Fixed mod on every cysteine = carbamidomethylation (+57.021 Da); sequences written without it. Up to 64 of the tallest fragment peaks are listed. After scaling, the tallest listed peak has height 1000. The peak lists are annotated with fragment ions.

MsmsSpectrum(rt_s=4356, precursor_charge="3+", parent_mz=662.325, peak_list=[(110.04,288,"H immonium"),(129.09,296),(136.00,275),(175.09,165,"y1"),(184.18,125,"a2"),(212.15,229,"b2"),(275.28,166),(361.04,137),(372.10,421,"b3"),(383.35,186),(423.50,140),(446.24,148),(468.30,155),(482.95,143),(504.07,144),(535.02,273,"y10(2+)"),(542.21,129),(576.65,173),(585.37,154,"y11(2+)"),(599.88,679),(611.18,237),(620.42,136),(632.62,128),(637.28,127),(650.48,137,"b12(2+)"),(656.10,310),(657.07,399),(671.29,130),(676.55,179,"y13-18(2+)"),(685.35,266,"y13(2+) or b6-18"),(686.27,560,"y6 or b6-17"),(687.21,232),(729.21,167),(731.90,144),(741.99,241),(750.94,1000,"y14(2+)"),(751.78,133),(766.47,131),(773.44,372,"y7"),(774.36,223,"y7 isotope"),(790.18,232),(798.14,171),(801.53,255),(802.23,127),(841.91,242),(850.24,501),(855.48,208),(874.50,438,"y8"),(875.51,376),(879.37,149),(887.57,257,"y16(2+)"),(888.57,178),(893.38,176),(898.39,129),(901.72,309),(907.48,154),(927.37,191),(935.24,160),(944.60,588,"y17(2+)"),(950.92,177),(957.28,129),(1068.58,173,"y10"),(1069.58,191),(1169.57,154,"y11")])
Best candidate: PNCIMSLTGHTSPVESVR
Match probability: 99%
PTMs: only the fixed ones
Monoisotopic mass: 1983.9506 Da
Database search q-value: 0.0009
Observed mass: 1983.953 Da
Stretches of unproven order: M5-L7, G9-H10, P13-V17

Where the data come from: Organism: Homo sapiens. The digesting enzyme was trypsin. How were the spectra acquired? On Orbitrap Eclipse, using HCD. Expect fragment mass errors of up to 0.5 m/z.